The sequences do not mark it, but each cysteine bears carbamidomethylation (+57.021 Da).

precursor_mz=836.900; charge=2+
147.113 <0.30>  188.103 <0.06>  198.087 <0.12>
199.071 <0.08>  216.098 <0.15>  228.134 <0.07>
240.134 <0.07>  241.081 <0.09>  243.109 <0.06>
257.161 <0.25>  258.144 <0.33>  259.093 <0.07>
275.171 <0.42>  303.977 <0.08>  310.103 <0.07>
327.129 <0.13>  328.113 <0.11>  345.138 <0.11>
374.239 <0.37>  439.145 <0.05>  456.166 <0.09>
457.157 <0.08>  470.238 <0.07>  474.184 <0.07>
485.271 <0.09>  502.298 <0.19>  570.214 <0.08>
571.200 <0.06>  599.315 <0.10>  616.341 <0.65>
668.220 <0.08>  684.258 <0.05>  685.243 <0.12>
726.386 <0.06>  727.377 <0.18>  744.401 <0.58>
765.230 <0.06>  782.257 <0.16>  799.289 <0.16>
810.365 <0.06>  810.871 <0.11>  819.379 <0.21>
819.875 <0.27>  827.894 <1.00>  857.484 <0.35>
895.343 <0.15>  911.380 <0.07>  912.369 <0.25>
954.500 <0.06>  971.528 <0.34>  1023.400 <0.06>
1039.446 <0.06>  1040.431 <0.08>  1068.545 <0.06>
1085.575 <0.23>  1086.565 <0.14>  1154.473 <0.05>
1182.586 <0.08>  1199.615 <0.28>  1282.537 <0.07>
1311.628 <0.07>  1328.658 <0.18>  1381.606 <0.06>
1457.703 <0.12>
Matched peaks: 147.11 y1, 275.17 y2, 374.24 y3, 502.30 y4, 616.34 y5, 744.40 y6, 857.48 y7, 971.53 y8, 1085.58 y9, 1199.62 y10, 1328.66 y11, 1457.70 y12, 216.10 b2, 345.14 b3, 474.18 b4, 257.16 y2-H2O, 258.14 y2-NH3, 485.27 y4-NH3, 599.32 y5-NH3, 727.38 y6-NH3, 954.50 y8-NH3, 1068.55 y9-NH3, 1182.59 y10-NH3, 1311.63 y11-NH3, 198.09 b2-H2O, 199.07 b2-NH3, 327.13 b3-H2O, 328.11 b3-NH3, 457.16 b4-NH3, 570.21 b5-H2O, 571.20 b5-NH3, 684.26 b6-H2O, 685.24 b6-NH3, 799.29 b7-NH3, 911.38 b8-H2O, 912.37 b8-NH3, 1039.45 b9-H2O, 1040.43 b9-NH3, 1154.47 b10-NH3, 1282.54 b11-NH3, 1381.61 b12-NH3, 188.10 a2, 827.89 parent-H2O(2+), 228.13 int(NL), 241.08 int(EE-H2O), 243.11 int(QN), 259.09 int(EE), 470.24 int(NNLQ)
Ranked matches:
#1 QSEENNNLQNQVQK	99%
PTMs: none
Explained intensity: 83%
Organism: Bos taurus
Order not fixed by the main ion series: Q1-S2

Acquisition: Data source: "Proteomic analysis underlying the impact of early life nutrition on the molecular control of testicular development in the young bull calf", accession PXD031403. The sample was obtained from Bos taurus. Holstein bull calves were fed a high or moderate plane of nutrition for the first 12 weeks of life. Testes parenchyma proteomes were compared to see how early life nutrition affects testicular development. Conditions of this sample: material: testes parenchyma. The peptides result from digestion with trypsin. Fragment spectra were generated by HCD and measured on Q Exactive.